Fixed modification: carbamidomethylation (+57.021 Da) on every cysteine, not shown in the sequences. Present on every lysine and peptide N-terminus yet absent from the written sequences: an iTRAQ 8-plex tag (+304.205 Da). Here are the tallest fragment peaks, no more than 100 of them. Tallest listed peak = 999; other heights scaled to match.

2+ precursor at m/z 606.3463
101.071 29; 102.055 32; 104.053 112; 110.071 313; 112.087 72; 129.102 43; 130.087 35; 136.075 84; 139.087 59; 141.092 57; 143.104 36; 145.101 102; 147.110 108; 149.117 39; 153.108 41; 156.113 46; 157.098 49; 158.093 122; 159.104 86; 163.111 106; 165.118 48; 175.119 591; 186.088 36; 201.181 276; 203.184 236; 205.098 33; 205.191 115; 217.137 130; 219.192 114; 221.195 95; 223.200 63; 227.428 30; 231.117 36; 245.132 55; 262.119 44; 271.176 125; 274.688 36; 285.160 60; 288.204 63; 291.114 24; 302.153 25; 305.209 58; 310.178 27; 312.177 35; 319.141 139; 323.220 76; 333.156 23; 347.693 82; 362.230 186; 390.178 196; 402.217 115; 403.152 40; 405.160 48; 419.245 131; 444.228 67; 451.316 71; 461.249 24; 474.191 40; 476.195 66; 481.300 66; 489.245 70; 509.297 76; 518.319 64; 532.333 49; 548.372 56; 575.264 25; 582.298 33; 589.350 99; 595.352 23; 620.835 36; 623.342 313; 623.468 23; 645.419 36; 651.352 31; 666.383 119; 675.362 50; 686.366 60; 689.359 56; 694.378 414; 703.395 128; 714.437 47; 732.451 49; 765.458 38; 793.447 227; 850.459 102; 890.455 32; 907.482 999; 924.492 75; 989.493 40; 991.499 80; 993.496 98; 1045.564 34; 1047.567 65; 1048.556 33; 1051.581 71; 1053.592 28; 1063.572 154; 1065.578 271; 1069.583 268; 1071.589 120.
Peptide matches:
  GFNAVMIR (0.99)
Modified residues: only the fixed ones
Molecular formula: C47[13C]7H90N15[15N]O13S
Precursor mass error: -1.5 ppm
Matched intensity: 47%
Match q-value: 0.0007
Protein: Mitochondrial carnitine/acylcarnitine carrier protein (SLC25A20, A0A452E3X4)
Position in protein: 268-275
Taxon: Capra hircus
Precursor neutral mass: 1210.678 Da
Stretches of unproven order: none
Annotation: y1 = 175.119; y2 = 288.204; y3 = 419.245; y4 = 518.319; y5 = 589.350; y6 = 703.395; y7 = 850.459; b1 = 362.230; b2 = 509.297; b3 = 623.342; b4 = 694.378; b5 = 793.447; b6 = 924.492; y1-NH3 = 158.093; y2-NH3 = 271.176; y3-NH3 = 402.217; y6-NH3 = 686.366; b6-NH3 = 907.482; a2 = 481.300; a3 = 595.352; a4 = 666.383; a5 = 765.458; internal-NA = 186.088; internal-MI-CO = 217.137; internal-VM = 231.117; internal-MI = 245.132; internal-FN = 262.119; internal-AVM = 302.153; internal-FNA = 333.156; immonium M = 104.053; immonium R-NH3 = 112.087

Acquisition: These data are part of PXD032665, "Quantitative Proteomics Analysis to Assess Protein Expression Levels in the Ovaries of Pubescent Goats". The biological material was derived from Capra hircus. Recorded for this sample: strain: Anhui white goat; material: ovary; itraq mix: prepubertal and pubertal ovaries. The peptides come from proteins digested with trypsin. The instrument used was Q Exactive HF.